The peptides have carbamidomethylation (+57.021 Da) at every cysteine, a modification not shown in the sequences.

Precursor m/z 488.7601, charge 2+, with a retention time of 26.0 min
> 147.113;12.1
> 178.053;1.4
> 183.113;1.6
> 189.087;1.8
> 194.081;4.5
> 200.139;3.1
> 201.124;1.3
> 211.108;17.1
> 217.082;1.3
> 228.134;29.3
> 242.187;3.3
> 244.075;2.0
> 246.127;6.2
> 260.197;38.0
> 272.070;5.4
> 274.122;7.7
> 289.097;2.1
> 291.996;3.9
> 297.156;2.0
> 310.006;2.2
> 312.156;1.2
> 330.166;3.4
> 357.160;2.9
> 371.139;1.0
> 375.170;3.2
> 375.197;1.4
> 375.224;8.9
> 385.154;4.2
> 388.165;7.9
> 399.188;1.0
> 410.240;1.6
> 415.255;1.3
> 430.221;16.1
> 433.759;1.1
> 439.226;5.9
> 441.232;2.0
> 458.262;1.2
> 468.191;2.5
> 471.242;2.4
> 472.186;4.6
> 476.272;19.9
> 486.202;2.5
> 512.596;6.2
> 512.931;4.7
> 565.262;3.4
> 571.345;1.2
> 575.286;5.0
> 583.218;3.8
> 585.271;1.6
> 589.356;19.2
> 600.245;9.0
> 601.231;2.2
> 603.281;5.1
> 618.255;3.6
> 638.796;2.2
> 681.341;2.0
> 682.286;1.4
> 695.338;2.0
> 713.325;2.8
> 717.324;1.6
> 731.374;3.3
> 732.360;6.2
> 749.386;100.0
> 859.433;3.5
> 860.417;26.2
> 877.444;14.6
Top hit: VQCLTDIK [confident]
Mods: only the fixed ones
Chemical formula: C41H73N11O14S
Precursor mass error: -0.3 ppm
Intensity explained: 79%
Bonds covered: 7 of 7
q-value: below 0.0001
Order not shown by the fragments: none
Assignments:
m/z 749.386: y6
m/z 260.197: y2
m/z 228.134: b2
m/z 860.417: y7-17
m/z 476.272: y4
m/z 589.356: y5
m/z 211.108: b2-17
m/z 430.221: y7-18(2+)
m/z 877.444: y7
m/z 147.113: y1
m/z 375.224: y3
m/z 388.165: b3
m/z 274.122: int. CL
m/z 732.360: y6-17
m/z 246.127: int. CL-28
m/z 439.226: y7(2+)
m/z 859.433: y7-18
m/z 330.166: int. LTD
m/z 731.374: y6-18
m/z 242.187: y2-18
m/z 375.170: int. CLT
m/z 200.139: a2
m/z 357.160: int. CLT-18
m/z 289.097: int. QC
m/z 189.087: int. TD-28
m/z 717.324: b6
m/z 585.271: b5-17
m/z 375.197: y6(2+)
m/z 217.082: int. TD
m/z 571.345: y5-18
m/z 458.262: y4-18
m/z 312.156: int. LTD-18
m/z 371.139: b3-17

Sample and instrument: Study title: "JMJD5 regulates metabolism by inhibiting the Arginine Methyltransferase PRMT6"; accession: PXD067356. Organisms in this study: Homo sapiens and Mus musculus. Recorded for this sample: genotype: JMJD5 catalytically dead mutant. Proteins were proteolysed with trypsin. Note that the data were acquired on Orbitrap Fusion Lumos with HCD fragmentation.